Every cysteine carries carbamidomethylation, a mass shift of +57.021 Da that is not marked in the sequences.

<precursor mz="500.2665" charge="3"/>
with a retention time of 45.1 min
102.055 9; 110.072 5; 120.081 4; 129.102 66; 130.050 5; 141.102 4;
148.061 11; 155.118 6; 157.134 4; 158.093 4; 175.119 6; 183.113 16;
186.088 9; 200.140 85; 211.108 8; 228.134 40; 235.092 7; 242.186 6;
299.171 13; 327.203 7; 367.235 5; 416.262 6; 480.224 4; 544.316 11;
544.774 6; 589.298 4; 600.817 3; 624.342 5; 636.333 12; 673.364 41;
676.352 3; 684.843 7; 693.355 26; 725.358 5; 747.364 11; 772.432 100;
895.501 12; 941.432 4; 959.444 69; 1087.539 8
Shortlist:
1) LNALKPDNRIESE (confidence 0.99)
PTMs: none
Monoisotopic mass: 1497.7787 Da
Precursor neutral mass: 1497.778 Da
Cleavage: one end was not made by the enzyme
Order not shown by the fragments: P6-D7, N8-E11
Ion assignments: 148.06 -> y1, 235.09 -> y2, 747.36 -> y6, 959.44 -> y8, 480.22 -> y8++, 1087.54 -> y9, 600.82 -> y10++, 636.33 -> y11++, 693.36 -> y12++, 228.13 -> b2, 299.17 -> b3, 130.05 -> y1-H2O, 941.43 -> y8-H2O, 684.84 -> y12-NH3++, 211.11 -> b2-NH3, 624.34 -> b11-NH3++, 200.14 -> a2, 158.09 -> int. NA-CO, 186.09 -> int. NA, 242.19 -> int. LK, 725.36 -> int. PDNRIE, 102.06 -> imm. E

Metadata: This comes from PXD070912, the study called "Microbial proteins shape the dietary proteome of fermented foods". Sample conditions: material: tempeh; extract: SDS lysate, S-Trap tryptic peptides. The digestion used trypsin. Data were collected with HCD fragmentation on Orbitrap Exploris 480.